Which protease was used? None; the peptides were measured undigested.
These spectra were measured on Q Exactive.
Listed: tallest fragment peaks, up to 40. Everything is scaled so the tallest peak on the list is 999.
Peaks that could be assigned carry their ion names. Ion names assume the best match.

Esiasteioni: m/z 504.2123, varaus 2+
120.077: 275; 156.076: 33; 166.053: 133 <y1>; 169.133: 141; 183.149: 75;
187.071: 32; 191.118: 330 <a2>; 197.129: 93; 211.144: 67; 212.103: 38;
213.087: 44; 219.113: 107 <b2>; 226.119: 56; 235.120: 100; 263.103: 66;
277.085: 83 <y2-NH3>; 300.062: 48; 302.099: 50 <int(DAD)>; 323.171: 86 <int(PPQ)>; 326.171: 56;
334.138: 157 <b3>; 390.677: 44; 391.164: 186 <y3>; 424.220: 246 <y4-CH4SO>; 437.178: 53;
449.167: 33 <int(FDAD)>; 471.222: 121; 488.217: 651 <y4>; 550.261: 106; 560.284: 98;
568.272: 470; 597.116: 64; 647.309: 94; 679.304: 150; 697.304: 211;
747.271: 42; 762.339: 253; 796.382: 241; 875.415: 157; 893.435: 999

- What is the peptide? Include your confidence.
  AFDADPPQM[+15.9949]
Estimated confidence: 0.99
Another precursor seems to contribute: LPVEPHSDL, charge 2, m/z 503.77; its peaks: 211.144 (b2); 471.222 (y4); 568.272 (y5); 796.382 (y7); 893.435 (y8)